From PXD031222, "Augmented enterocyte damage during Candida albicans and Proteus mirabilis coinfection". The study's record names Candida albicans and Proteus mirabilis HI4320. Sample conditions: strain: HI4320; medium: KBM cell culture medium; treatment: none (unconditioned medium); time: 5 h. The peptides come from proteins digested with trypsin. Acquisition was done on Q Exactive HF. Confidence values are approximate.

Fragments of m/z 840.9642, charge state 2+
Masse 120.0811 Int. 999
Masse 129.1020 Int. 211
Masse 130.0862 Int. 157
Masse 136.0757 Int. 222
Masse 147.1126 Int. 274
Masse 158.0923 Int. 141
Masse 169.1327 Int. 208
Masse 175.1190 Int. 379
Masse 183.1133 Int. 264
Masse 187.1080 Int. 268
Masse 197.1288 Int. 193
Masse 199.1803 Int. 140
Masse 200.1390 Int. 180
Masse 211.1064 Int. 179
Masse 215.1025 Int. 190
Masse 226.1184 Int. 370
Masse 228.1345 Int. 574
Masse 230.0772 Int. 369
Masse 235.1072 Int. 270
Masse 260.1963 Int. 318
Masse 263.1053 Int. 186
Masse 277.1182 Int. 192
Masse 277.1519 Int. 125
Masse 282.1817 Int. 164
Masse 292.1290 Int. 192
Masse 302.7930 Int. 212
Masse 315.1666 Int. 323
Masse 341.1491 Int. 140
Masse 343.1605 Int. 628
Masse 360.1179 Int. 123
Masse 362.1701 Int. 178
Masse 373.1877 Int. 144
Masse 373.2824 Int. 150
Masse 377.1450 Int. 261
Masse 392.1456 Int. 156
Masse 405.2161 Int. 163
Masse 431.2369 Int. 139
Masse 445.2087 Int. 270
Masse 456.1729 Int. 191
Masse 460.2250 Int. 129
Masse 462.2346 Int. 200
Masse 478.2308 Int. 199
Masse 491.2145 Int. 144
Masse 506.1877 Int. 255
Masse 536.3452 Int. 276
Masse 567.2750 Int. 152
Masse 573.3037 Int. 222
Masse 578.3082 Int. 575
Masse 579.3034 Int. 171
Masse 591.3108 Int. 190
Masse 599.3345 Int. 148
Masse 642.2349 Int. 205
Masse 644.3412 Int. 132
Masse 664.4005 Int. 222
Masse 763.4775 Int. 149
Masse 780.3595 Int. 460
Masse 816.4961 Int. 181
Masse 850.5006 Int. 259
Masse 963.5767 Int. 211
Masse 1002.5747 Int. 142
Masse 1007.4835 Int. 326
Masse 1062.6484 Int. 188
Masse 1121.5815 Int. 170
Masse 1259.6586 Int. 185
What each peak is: 120.0811 [imm F]; 343.1605 [b3]; 228.1345 [b2]; 315.1666 [a3]; 260.1963 [y2]; 536.3452 [y4]; 147.1126 [y1]; 377.1450 [NDF internal]; 850.5006 [y7]; 506.1877 [NDFE internal]; 136.0757 [imm Y]; 664.4005 [y5]; 963.5767 [y8]; 129.1020 [y1-H2O]; 478.2308 [SVQY internal]; 1062.6484 [y9]; 200.1390 [a2]; 211.1064 [b2-NH3]; 130.0862 [y1-NH3]; 392.1456 [DFE internal]; 373.2824 [y3]; 763.4775 [y6]; 491.2145 [DFEV internal]
Likeliest peptide: INDFEVLSVQYILK
How sure: 99%
Modified residues: none
Precursor error: +0.3 ppm
Cleavages seen: 11 of 13
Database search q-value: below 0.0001
Protein match: Probable protease (sohB, B4EW27)
Location: 304-317
Organism: Proteus mirabilis
Measured neutral mass: 1679.914 Da
Order not fixed by the main ion series: I1-N2, F4-E5
Likely co-fragmented peptide: APQFSLPDQDGEIINLSDFAGQR (3+, m/z 840.08): 175.1190 [y1]; 431.2369 [y4]; 644.3412 [b6]; 780.3595 [y7]; 1007.4835 [y9]